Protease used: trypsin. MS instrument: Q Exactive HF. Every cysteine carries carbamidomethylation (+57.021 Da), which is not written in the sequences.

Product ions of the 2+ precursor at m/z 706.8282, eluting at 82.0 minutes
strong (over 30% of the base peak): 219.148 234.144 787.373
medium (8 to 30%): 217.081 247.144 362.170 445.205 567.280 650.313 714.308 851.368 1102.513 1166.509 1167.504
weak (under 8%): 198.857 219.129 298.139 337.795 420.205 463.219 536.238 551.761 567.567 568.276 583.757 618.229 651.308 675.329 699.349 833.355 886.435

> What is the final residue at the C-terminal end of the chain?
Lysine, i.e. K.

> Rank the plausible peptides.
FVDTVHM[Oxidation]FGESK - 99%

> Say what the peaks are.
internal-DT 217.081, a2 219.148, y2 234.144, b2 247.144, b3 362.170, y4 420.205, b4-18 445.205, b4 463.219, y10-64^2 551.761, y5 567.280, y10^2 583.757, y6-64 650.313, b6 699.349, y6 714.308, y7-64 787.373, y7-18 833.355, y7 851.368, y8-64 886.435, y10-64 1102.513, y10 1166.509, y10 M+1 1167.504

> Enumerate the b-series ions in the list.
b2, b3, b4 and b6.

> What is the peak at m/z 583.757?
Ion: y10^2. m/z: 583.757. Corresponds to the last 10 residues (DTVHMFGESK), charge 2+.

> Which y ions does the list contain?
y2, y4, y5, y6, y7 and y10.

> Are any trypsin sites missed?
No.